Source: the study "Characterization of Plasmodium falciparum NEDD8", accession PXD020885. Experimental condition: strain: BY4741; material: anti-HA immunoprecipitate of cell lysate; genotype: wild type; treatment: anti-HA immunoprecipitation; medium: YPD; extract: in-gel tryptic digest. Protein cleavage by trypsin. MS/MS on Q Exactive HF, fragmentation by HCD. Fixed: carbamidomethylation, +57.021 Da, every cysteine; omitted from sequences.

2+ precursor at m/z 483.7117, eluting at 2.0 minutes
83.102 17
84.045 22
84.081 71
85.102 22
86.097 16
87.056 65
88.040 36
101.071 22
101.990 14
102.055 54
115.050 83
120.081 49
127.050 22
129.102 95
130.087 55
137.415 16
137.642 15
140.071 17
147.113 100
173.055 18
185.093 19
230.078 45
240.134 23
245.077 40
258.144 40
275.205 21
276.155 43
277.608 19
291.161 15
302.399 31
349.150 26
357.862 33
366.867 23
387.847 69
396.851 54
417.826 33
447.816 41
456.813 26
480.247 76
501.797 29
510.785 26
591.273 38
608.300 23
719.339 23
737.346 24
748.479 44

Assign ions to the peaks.
84.045 [imm(E-H2O)], 84.081 [imm(K-NH3)], 87.056 [a2], 88.040 [imm(D)], 101.071 [imm(Q)], 102.055 [imm(E)], 115.050 [b2], 120.081 [imm(F)], 129.102 [y1-H2O], 130.087 [y1-NH3], 147.113 [y1], 230.078 [b3], 258.144 [y2-H2O], 276.155 [y2], 480.247 [y4], 591.273 [y5-NH3], 608.300 [y5], 719.339 [y6-H2O], 737.346 [y6]

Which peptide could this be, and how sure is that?
* GGDEQGFEK, probability 99%

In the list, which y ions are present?
y1, y2, y4, y5 and y6.